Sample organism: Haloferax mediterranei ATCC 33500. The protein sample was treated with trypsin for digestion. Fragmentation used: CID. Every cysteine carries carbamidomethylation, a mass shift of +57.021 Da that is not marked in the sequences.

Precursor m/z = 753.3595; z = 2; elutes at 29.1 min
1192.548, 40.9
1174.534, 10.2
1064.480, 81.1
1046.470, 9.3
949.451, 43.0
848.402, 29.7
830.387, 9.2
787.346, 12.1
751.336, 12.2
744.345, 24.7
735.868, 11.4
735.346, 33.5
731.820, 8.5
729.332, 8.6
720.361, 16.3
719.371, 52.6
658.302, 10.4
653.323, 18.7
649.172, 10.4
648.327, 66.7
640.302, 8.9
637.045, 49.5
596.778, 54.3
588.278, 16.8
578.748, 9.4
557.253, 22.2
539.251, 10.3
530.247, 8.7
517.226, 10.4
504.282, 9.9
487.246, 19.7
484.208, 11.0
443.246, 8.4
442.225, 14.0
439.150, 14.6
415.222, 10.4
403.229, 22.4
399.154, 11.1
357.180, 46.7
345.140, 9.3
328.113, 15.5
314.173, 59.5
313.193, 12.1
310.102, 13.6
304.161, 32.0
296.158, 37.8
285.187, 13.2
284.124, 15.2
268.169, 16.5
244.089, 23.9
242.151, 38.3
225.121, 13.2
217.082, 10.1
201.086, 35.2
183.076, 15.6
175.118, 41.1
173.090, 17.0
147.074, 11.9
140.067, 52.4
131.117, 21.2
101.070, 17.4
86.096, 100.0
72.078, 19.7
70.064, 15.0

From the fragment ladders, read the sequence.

Since the precursor at m/z 753.3595 has charge 2+, its neutral mass is 1504.704 Da.

y series, C-terminal residue first, counted from water plus a proton (19.018):
y1 175.118: +156.100 = R
y2 304.161: +129.043 = E
y3 403.229: +99.068 = V
y4 504.282: +101.053 = T
y6 648.327: +144.045 = a mass that would fit G + S
y7 719.371: +71.044 = A
y8 848.402: +129.031 = E
y9 949.451: +101.049 = T
y10 1064.480: +115.029 = D
y11 1192.548: +128.068 = Q
From the final y ion to the full peptide (MH+): 313.16 = an unread stretch

b ladder (N-terminus first), start = proton (1.007):
b2 201.086: +200.079 = a mass that would fit A + E
b3 314.173: +113.087 = L/I
b4 442.225: +128.052 = Q
b5 557.253: +115.028 = D
b6 658.302: +101.049 = T
b7 787.346: +129.044 = E

Putting the steps together: [gap 200.079]LQDTEA[gap 144.045]TVER. This is not a full sequence. L stands for leucine or isoleucine, which have the same mass.

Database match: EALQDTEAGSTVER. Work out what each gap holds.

EA accounts for the 200.079 gap (calc. 200.080).
GS accounts for the 144.045 gap (calc. 144.053).
Calculated mass 1504.701 Da; observed 1504.704 Da.

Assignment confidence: very high
Fragment annotation: 72.078 [immonium V], 86.096 [immonium L/I], 101.070 [immonium Q], 173.090 [a2], 175.118 [y1], 183.076 [b2-H2O], 201.086 [b2], 217.082 [int. DT], 242.151 [int. LQ], 296.158 [b3-H2O], 304.161 [y2], 314.173 [b3], 345.140 [int. QDT], 403.229 [y3], 442.225 [b4], 487.246 [y4-NH3], 504.282 [y4], 539.251 [b5-H2O], 557.253 [b5], 596.778 [y11++], 640.302 [b6-H2O], 648.327 [y6], 653.323 [y12++], 658.302 [b6], 719.371 [y7], 744.345 [parent-H2O++], 787.346 [b7], 830.387 [y8-H2O], 848.402 [y8], 949.451 [y9], 1046.470 [y10-H2O], 1064.480 [y10], 1174.534 [y11-H2O], 1192.548 [y11]